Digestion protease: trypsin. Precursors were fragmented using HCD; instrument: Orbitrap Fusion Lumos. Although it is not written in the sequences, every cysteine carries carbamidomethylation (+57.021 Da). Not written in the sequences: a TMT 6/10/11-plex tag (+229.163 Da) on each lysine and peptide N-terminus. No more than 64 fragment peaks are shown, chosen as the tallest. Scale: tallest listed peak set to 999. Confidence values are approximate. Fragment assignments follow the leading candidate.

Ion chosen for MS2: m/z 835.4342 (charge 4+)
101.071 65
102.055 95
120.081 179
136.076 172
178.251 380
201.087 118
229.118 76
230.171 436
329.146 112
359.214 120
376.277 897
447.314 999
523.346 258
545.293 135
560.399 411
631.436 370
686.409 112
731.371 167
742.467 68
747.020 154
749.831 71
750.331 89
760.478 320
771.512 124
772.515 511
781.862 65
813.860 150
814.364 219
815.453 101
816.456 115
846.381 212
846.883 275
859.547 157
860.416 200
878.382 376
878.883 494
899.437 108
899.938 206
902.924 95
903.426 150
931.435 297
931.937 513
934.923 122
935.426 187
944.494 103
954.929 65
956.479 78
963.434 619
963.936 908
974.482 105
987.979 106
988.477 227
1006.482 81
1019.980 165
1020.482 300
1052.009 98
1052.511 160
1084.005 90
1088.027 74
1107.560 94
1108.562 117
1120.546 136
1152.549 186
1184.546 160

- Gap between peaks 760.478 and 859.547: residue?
  The interval measures 99.069 and matches valine (V), residue mass 99.068.

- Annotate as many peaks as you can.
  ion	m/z
y1 +K	376.277
y2 +A	447.314
y3 +L	560.399
y4 +A	631.436
y5 +E	760.478
y6 +V	859.547
b10^2+	749.831
b11^2+ +Q	813.860
b12^2+ +E	878.382
b13^2+ +L	934.923
b14^2+ +G	963.434
b15^2+ +I	1019.980
b16^2+ +Q	1084.005
y5-H2O	742.467
b14-NH3^2+	954.929
int QAE	329.146
imm. Q	101.071
imm. E	102.055
imm. F	120.081
intact tag	230.171
b10^2+ iso1	750.331
b11^2+ iso1	814.364
b12^2+ iso1	878.883
b13^2+ iso1	935.426
b14^2+ iso1	963.936
b15^2+ iso1	1020.482

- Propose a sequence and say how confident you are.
  M(+15.99)DNM(+15.99)ERPESFQELGIQAELVEALAK (confident, 99%)
Probable second peptide in the scan: EWWEQM(+15.99)NFYEEYFK/3 at m/z 835.06, with y2 523.346, b2 545.293, y3 686.409, b3 731.371, y4 815.453, b4 860.416, y5 944.494, b5 988.477, y6 1107.560